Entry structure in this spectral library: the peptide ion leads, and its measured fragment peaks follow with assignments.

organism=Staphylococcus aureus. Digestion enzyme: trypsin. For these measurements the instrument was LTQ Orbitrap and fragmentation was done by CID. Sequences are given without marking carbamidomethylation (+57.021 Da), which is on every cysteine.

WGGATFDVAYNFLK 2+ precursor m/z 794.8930
301.130(9%) "b3"
372.167(9%) "b4"
407.267(8%) "y3"
409.220(8%)
455.204(17%) "b5-H2O"
456.187(10%)
521.309(25%) "y4"
522.308(33%)
544.791(40%)
553.796(71%)
602.273(10%) "b6-H2O"
603.274(15%)
604.264(9%)
619.818(9%)
639.784(10%)
684.373(39%) "y5"
717.300(8%) "b7-H2O"
718.292(12%)
730.333(8%)
735.310(12%) "b7"
750.301(9%)
755.013(11%)
755.344(13%)
755.410(58%) "y6"
755.680(15%)
756.412(68%)
770.398(12%)
777.878(22%)
778.049(7%)
779.087(14%)
779.367(9%)
786.390(100%)
816.368(19%) "b8-H2O"
835.379(14%)
854.480(23%) "y7"
855.480(38%)
887.402(7%) "b9-H2O"
888.407(15%)
894.506(7%)
906.419(14%)
912.949(16%)
922.917(31%)
969.504(41%) "y8"
970.507(82%)
1000.456(8%)
1024.483(11%)
1051.468(8%)
1069.480(9%)
1082.483(11%)
1088.572(13%)
1106.585(30%)
1116.573(36%) "y9"
1117.576(94%)
1147.519(30%)
1217.620(26%) "y10"
1218.624(96%)
1260.553(9%)
1278.557(67%)
1289.659(11%)
1313.570(12%)
1346.684(31%)
1403.703(16%)
1425.674(9%)
1443.683(14%)
How sure: 99%